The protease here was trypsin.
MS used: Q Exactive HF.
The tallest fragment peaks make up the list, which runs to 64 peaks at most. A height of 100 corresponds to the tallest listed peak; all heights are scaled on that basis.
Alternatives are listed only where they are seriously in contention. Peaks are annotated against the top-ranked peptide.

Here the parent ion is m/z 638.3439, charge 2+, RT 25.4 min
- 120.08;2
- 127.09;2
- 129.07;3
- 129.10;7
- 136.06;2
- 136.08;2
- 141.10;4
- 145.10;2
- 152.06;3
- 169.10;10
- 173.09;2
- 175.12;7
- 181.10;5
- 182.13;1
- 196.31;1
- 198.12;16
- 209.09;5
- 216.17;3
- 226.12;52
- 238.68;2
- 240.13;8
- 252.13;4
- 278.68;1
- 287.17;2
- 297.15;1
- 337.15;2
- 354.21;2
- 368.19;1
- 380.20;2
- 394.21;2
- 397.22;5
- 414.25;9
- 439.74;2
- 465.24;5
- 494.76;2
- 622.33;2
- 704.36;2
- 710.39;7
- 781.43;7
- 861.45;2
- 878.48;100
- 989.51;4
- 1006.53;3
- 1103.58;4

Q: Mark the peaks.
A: 175.12 y1 +R, 414.25 y4 +PAA, 710.39 y7 +APQ, 781.43 y8 +A, 878.48 y9 +P, 439.74 y9 2+, 1006.53 y10 +Q, 1103.58 y11 +P, 173.09 b2 +AT, 397.22 y4-NH3, 622.33 y6-NH3, 861.45 y9-NH3, 989.51 y10-NH3, 252.13 b3-H2O, 380.20 b4-H2O, 145.10 a2, 141.10 PA-CO internal, 169.10 PA internal, 198.12 PQ-CO internal, 226.12 PQ internal, 240.13 PAA internal, 297.15 QPA internal, 368.19 QPAA internal, 394.21 PQPA internal, 465.24 PQPAA internal

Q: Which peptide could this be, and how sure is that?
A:
#1 ATPQPAAPQPAAR [99%]

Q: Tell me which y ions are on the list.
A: y1, y4, y7, y8, y9, y10 and y11.